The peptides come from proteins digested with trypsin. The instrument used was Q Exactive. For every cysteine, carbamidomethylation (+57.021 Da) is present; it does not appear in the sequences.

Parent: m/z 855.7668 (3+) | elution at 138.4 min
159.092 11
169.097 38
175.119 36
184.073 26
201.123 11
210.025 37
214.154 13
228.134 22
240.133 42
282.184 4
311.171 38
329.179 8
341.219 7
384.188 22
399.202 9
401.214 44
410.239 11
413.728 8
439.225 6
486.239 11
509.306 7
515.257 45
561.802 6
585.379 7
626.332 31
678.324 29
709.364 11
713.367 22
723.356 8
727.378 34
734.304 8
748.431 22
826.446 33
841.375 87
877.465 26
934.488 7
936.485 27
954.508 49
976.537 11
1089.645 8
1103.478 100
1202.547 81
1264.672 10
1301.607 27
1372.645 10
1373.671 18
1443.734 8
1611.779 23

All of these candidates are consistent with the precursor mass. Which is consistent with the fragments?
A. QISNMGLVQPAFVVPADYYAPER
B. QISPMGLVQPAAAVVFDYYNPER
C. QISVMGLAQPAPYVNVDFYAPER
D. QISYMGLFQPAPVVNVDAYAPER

QISPMGLVQPAAAVVFDYYNPER, labeled B. Match counts for b and y ions: 3 for A, 15 for B, 4 for C and 3 for D.

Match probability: 99%
Annotation: 169.097 (internal PA), 175.119 (y(1)), 201.123 (internal IS), 214.154 (a(2)), 228.134 (internal VQ), 240.133 (internal PAA), 311.171 (b(3)-H2O), 329.179 (b(3)), 341.219 (internal LVQ), 384.188 (y(3)-NH3), 401.214 (y(3)), 410.239 (internal PAAAV), 509.306 (internal PAAAVV), 515.257 (y(4)), 626.332 (internal PMGLVQ), 678.324 (y(5)), 709.364 (b(7)-H2O), 727.378 (b(7)), 826.446 (b(8)), 841.375 (y(6)), 954.508 (b(9)), 1103.478 (y(8)), 1202.547 (y(9)), 1264.672 (b(13)), 1301.607 (y(10)), 1372.645 (y(11)), 1611.779 (y(14))